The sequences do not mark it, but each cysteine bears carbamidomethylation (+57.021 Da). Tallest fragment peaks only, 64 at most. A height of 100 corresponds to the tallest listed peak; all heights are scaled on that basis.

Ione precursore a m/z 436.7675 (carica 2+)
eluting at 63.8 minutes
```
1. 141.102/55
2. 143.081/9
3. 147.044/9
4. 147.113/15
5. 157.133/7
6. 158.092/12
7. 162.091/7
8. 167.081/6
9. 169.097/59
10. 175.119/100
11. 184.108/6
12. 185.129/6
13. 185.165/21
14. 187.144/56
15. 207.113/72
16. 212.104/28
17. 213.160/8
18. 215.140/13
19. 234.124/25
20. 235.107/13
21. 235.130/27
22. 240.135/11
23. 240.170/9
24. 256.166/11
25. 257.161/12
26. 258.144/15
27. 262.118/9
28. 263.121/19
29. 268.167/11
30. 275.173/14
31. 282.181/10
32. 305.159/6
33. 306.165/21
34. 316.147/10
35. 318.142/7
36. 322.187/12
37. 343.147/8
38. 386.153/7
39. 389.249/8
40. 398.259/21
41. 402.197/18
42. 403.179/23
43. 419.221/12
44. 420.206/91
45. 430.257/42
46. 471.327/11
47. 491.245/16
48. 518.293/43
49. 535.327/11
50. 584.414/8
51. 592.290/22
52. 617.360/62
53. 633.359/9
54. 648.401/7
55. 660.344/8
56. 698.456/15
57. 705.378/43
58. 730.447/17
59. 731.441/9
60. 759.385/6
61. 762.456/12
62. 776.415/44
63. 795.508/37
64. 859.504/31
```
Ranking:
1. AAIVETLR (prob. 0.90)
Modifications: none
Molecular formula: C38H69N11O12
Calculated monoisotopic mass: 871.5127 Da
Precursor error: +8.8 ppm
Intensity explained: 19%
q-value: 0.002
From protein: Alkylglycerol monooxygenase (Agmo, A0JPQ8)
Residues: 389-396
Fragment matches:
- y1+, 175.12
- y3+, 389.25
- y4+, 518.29
- y5+, 617.36
- y6+, 730.45
- b2+, 143.08
- b3+, 256.17
- y1-NH3+, 158.09

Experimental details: Sample source (organism): Rattus norvegicus. Conditions of this sample: strain: Sprague-Dawley; material: liver; treatment: none (standard diet alone); dose: 0 mg/kg body weight; medium: standard diet; time: 12 weeks. Digestion enzyme: trypsin. Spectra were recorded on Q Exactive using HCD fragmentation.